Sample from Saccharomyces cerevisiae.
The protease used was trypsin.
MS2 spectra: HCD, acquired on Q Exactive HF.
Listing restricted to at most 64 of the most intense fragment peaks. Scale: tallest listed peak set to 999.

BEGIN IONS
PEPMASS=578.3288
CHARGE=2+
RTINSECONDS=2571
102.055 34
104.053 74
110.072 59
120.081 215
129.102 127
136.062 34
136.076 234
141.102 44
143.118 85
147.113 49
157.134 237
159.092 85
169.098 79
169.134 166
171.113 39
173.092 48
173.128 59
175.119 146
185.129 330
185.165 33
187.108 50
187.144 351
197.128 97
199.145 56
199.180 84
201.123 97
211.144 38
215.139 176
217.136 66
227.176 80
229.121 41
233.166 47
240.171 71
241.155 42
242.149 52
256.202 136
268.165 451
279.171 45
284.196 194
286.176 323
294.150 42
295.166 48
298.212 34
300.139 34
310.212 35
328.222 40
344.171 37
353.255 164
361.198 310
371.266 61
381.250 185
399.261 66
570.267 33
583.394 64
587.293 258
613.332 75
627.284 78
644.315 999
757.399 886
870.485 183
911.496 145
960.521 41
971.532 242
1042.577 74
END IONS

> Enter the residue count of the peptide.
10 residues long.

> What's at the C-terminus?
Arginine, written R.

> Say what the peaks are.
{"y_1+": 175.119, "y_2+": 361.198, "y_4+": 587.293, "y_5+": 644.315, "y_6+": 757.399, "y_7+": 870.485, "y_8+": 971.532, "y_9+": 1042.577, "b_2+": 185.129, "b_3+": 286.176, "b_4+": 399.261, "y_2-NH3+": 344.171, "y_4-NH3+": 570.267, "y_5-NH3+": 627.284, "b_3-H2O+": 268.165, "b_4-H2O+": 381.250, "a_2+": 157.134, "a_4+": 371.266, "int(LG-CO)": 143.118, "int(LG)": 171.113, "int(AT)": 173.092, "int(TI-CO)": 187.144, "int(TI-H2O)": 197.128, "int(IL-CO)": 199.180, "int(TI)": 215.139, "int(IL)": 227.176, "int(ILG)": 284.196, "int(TIL-H2O)": 310.212, "int(TIL)": 328.222, "imm. E": 102.055, "imm. W": 159.092}

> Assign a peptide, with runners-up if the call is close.
1. LATILGPEWR 99%

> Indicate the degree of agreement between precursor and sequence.
The deviation from the calculated m/z of 578.3297 is -1.5 ppm.

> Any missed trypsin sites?
None present.

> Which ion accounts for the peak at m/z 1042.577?
The signal at m/z 1042.577 corresponds to y_9+, namely the last 9 residues (ATILGPEWR), charge 1+.

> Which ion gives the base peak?
m/z 644.315 is assigned as y_5+, that is, the last 5 residues (GPEWR), charge 1+.